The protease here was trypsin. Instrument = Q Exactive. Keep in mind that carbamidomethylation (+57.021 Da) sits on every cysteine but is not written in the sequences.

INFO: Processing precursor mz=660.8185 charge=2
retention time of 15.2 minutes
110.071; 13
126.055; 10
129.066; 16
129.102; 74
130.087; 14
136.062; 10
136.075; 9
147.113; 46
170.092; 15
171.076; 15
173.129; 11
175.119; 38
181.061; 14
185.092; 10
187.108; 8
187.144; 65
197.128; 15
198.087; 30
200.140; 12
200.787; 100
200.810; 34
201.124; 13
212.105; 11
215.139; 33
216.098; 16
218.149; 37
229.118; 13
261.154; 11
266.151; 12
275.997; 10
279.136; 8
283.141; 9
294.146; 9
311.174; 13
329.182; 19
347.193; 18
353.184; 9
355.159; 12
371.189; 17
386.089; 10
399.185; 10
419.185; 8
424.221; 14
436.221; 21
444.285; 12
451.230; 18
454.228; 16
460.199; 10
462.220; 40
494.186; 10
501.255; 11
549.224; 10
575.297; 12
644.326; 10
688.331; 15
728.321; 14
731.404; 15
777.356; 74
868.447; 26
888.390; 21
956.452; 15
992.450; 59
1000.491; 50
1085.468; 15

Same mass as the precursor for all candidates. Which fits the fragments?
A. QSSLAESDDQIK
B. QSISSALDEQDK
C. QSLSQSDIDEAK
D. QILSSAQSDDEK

QSLSQSDIDEAK, listed as C. How many b and y ions match? 2 for A, 4 for B, 9 for C and 1 for D.

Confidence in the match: 0.99
Annotated peaks:
ion	m/z
y1	147.113
y2	218.149
y3	347.193
y4	462.220
y5	575.297
y7	777.356
y9	992.450
b2	216.098
b3	329.182
y1-H2O	129.102
y1-NH3	130.087
y2-H2O	200.140
y2-NH3	201.124
y8-NH3	888.390
b2-H2O	198.087
b3-H2O	311.174
b4-NH3	399.185
b7-H2O	728.321
b10-H2O	1085.468